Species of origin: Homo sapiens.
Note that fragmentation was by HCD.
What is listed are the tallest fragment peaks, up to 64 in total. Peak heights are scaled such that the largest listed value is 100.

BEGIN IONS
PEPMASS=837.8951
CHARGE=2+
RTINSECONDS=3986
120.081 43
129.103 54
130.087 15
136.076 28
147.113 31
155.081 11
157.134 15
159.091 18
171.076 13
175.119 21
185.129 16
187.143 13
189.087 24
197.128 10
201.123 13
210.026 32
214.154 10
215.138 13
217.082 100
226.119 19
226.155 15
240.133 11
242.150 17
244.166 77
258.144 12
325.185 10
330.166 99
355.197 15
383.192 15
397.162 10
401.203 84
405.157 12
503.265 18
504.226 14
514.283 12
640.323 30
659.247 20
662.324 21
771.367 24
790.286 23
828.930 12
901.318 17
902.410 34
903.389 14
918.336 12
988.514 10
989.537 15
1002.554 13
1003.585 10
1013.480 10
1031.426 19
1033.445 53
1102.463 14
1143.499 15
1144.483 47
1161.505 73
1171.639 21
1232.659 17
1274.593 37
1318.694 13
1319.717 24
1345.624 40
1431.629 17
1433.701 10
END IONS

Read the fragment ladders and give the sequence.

Given a precursor m/z of 837.8951 and a charge of 2+, the neutral mass equals 1673.776 Da.

y ions read from the C-terminal end; the starting point is water plus a proton (19.018):
y1 147.113: +128.095 = K
y2 244.166: +97.053 = P
y4 503.265: +259.099 = a gap consistent with C(+57.02) + V, or M + Q
y5 640.323: +137.058 = H
y6 771.367: +131.044 = M
y7 902.410: +131.043 = M
y8 1033.445: +131.035 = M
y9 1161.505: +128.060 = Q
y10 1274.593: +113.088 = L/I
y11 1345.624: +71.031 = A
What remains between the final y ion and the whole peptide (MH+)? 329.16 = an unresolved gap

b ions: N-terminus first, starting mass one proton (1.007):
b2 217.082: +216.075 = a gap consistent with D + T, or E + S
b3 330.166: +113.084 = L/I
b4 401.203: +71.037 = A
b5 514.283: +113.080 = L/I
b(n) 1431.629: +917.346 = an unresolved gap
Between the last b ion and the whole peptide (MH+ - H2O): 225.14 = a gap consistent with K + P

Sequence with mass gaps: [gap 216.075]LALQMMMH[gap 259.099]PK. L = Leu or Ile.

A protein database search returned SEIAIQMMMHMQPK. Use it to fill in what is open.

216.075: SE, 216.075 by calculation
259.099: MQ, 259.099 by calculation
Its calculated mass is 1673.776 Da, and the precursor gives 1673.776.

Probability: 0.99
Marked peaks: 129.103: y1-18 | 130.087: y1-17 | 147.113: y1 | 157.134: internal IA-28 | 185.129: internal IA | 189.087: a2 | 214.154: internal IQ-28 | 217.082: b2 | 226.119: internal QP | 226.155: y2-18 | 242.150: internal IQ | 244.166: y2 | 330.166: b3 | 355.197: y3-17 | 383.192: b4-18 | 401.203: b4 | 503.265: y4 | 514.283: b5 | 640.323: y5 | 771.367: y6 | 902.410: y7 | 1033.445: y8 | 1144.483: y9-17 | 1161.505: y9 | 1274.593: y10 | 1345.624: y11 | 1431.629: b12